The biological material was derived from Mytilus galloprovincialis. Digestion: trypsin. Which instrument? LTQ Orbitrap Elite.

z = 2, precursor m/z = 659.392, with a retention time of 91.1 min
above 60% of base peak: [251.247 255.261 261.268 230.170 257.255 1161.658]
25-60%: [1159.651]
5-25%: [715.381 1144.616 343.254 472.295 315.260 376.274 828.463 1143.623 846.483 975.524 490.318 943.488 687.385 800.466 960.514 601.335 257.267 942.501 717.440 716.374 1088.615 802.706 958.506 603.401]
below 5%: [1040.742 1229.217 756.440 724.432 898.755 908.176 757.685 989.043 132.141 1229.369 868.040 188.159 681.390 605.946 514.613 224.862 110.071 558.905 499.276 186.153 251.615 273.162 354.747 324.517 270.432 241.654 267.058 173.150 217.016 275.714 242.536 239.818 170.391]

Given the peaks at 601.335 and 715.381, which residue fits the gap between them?
Here the gap is 114.046, a match for asparagine (N) with its residue mass of 114.043.

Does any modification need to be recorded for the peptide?
Yes, namely a TMT 6/10/11-plex tag on the N-terminus and a TMT 6/10/11-plex tag on K7.

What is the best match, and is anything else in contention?
  [+229.1629]-LEENLNK[+229.1629]	90%
  [+229.1629]-LEENINK[+229.1629]	10%

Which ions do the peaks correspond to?
230.170 cleaved tag, 715.381 b4, 343.254 b1, 472.295 b2, 315.260 a1, 376.274 y1, 828.463 b5, 846.483 y5, 975.524 y6, 490.318 y2, 687.385 a4, 800.466 a5, 601.335 b3, 942.501 b6, 717.440 y4, 958.506 y6-NH3, 603.401 y3

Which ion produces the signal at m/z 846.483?
That peak, m/z 846.483, is y5: the last 5 residues (ENLNK), charge 1+.

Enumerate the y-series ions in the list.
y1, y2, y3, y4, y5 and y6.

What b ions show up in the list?
b1, b2, b3, b4, b5 and b6.